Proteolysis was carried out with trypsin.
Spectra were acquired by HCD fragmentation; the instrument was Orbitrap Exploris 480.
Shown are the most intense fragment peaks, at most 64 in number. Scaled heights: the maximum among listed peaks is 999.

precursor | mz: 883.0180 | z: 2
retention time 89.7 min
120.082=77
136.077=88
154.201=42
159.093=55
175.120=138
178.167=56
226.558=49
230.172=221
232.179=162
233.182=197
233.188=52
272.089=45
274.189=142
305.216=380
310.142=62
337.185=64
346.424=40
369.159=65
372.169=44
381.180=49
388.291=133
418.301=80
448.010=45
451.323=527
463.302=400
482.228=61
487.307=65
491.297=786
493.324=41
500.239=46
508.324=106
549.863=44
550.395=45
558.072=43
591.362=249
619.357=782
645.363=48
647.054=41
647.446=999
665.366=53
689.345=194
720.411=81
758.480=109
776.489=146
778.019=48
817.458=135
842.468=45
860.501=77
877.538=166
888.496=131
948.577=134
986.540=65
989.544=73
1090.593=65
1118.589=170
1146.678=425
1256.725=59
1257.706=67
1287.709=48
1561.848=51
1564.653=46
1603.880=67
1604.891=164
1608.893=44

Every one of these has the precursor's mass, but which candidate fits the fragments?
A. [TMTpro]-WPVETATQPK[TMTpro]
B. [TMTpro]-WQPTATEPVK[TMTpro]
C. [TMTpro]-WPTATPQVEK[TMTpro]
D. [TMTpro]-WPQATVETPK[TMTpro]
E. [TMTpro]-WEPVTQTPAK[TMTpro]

B

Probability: 99%
Peaks accounted for: y1 = 451.323, y2 = 550.395, y3 = 647.446, y4 = 776.489, y5 = 877.538, y6 = 948.577, y8 = 1146.678, b1 = 491.297, b2 = 619.357, b4 = 817.458, b5 = 888.496, b6 = 989.544, b7 = 1118.589, y4-H2O = 758.480, y9-H2O = 1256.725, y9-NH3 = 1257.706, a1 = 463.302, a2 = 591.362, a5 = 860.501, a7 = 1090.593, PTATE internal = 500.239, imm W = 159.093, tag ion = 305.216